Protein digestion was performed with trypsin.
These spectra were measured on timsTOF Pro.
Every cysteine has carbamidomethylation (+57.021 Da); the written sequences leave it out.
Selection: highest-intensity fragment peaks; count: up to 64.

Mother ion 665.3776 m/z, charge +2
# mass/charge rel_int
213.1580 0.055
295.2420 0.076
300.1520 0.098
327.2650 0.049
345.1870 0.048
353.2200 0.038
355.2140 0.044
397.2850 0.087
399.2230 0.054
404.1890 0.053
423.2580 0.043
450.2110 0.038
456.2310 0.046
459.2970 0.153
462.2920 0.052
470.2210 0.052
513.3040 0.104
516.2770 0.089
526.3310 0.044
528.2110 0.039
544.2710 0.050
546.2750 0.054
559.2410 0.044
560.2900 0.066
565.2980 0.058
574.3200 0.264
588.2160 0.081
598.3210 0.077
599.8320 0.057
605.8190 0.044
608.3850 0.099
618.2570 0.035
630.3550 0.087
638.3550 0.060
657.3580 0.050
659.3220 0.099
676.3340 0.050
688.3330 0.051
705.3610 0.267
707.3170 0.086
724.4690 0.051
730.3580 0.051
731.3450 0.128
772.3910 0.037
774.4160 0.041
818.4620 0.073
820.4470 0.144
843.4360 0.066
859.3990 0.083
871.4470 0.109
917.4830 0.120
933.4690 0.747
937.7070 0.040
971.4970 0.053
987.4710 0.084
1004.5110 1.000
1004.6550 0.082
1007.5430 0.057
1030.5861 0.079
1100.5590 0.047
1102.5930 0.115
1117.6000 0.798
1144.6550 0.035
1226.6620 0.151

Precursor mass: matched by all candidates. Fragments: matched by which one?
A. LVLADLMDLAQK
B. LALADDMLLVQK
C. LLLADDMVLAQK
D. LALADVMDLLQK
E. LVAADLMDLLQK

A
How many b and y ions does each candidate match? 9 for A, 2 for B, 4 for C, 0 for D and 2 for E.

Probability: 0.99
Fragment matches: 1004.51 y9 | 1117.60 y10 | 933.47 y8 | 705.36 y6 | 574.32 y5 | 459.30 y4 | 871.45 b8 | 397.29 b4 | 987.47 y9-NH3 | 599.83 y11-H2O++ | 213.16 b2 | 399.22 internal VLAD | 688.33 y6-NH3 | 1100.56 y10-NH3